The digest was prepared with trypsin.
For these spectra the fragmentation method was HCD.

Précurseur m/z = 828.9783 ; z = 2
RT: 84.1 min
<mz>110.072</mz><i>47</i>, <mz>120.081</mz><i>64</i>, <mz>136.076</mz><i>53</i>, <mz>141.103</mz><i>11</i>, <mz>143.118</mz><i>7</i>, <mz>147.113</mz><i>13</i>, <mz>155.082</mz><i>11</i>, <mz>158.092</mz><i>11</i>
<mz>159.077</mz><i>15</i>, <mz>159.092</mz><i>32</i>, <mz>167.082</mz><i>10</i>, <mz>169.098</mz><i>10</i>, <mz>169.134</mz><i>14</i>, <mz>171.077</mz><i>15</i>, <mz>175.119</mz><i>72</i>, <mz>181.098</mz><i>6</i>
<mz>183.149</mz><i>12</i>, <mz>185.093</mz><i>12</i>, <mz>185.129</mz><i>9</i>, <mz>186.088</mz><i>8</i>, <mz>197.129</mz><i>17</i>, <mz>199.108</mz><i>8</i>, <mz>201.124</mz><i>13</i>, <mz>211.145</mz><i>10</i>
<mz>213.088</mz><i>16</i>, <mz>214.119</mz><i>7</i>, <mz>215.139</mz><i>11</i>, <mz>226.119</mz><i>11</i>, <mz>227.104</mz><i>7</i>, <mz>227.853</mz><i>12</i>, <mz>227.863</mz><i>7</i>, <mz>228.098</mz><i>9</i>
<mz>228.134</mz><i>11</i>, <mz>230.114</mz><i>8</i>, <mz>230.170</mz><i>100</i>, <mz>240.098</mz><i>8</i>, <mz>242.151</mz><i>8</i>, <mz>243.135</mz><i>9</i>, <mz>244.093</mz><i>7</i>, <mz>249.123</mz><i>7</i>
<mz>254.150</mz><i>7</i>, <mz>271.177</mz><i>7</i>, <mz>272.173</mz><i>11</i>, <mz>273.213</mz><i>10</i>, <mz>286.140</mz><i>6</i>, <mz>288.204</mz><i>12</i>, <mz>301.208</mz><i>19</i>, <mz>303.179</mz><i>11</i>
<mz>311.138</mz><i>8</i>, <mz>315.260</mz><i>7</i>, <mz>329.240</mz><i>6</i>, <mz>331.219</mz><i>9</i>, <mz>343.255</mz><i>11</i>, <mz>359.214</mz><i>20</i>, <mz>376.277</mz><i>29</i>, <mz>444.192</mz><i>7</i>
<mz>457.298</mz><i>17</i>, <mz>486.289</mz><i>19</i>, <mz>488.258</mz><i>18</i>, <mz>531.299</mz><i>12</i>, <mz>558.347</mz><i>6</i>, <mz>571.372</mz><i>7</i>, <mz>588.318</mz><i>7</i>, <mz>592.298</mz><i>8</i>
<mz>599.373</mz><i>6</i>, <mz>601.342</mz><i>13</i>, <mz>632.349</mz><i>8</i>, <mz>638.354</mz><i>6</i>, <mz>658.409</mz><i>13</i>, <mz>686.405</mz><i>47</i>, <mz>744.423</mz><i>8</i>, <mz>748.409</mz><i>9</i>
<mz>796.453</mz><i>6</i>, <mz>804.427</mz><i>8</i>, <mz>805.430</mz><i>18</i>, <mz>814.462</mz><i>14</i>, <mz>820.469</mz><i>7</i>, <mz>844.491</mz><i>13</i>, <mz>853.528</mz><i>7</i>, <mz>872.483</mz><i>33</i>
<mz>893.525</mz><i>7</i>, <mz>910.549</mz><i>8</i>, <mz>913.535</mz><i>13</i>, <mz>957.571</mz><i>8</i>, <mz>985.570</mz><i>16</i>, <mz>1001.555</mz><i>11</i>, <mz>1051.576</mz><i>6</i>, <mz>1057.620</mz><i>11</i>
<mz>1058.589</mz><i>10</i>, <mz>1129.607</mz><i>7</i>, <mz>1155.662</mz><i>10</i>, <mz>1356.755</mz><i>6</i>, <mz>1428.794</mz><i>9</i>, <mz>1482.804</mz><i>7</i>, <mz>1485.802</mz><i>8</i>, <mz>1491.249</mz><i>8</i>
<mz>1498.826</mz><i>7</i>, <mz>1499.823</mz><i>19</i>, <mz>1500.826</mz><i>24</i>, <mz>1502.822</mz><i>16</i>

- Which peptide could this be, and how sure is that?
  [+229.1629]-AANLSQVIELVDR
Est. probability: 99%

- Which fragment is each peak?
  158.092 -> y1-NH3, 175.119 -> y1, 230.170 -> intact tag, 273.213 -> a1, 301.208 -> b1, 486.289 -> b3, 599.373 -> b4, 658.409 -> a5, 686.405 -> b5, 744.423 -> y6, 796.453 -> b6-H2O, 814.462 -> b6, 820.469 -> precursor-NH3 2+, 913.535 -> b7, 1058.589 -> y9, 1155.662 -> b9, 1356.755 -> y12

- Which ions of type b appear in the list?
  b1, b3, b4, b5, b6, b7 and b9.